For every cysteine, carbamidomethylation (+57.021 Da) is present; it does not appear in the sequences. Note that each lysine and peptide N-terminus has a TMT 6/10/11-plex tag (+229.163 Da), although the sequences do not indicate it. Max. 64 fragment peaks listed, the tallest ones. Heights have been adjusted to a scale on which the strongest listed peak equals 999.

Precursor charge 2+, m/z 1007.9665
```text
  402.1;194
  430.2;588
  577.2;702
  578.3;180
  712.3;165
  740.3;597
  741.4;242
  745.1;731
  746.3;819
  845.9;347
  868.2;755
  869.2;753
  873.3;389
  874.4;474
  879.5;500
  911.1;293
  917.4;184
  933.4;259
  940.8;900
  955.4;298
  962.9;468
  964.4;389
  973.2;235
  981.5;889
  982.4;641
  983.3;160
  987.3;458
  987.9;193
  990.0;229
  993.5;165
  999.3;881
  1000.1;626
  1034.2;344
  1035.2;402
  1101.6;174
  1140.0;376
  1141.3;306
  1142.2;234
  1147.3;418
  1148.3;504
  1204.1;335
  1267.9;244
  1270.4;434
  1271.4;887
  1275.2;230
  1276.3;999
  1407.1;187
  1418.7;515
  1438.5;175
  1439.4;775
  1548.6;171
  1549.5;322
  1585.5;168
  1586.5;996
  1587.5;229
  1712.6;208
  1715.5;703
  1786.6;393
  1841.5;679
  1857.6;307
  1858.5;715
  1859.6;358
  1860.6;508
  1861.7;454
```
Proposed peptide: AEFYQICEFMYER, probability 0.99
Modified residues: only the fixed ones; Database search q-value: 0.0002; Protein's organism: Mus musculus
Fragment annotation: 745.1 is y(5), 874.4 is y(6), 1034.2 is y(7), 1147.3 is y(8), 1275.2 is y(9), 1438.5 is y(10), 1585.5 is y(11), 430.2 is b(2), 577.2 is b(3), 740.3 is b(4), 868.2 is b(5), 981.5 is b(6), 1270.4 is b(8), 1548.6 is b(10), 402.1 is a(2), 712.3 is a(4), 999.3 is precursor-H2O++, 578.3 is b(3) 13C, 741.4 is b(4) 13C, 982.4 is b(6) 13C

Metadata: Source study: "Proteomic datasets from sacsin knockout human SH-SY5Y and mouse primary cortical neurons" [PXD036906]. Biological source: Mus musculus. Proteolysis was carried out with trypsin. Tandem mass spectra were obtained by CID. Fragment m/z values are accurate only to about 0.5.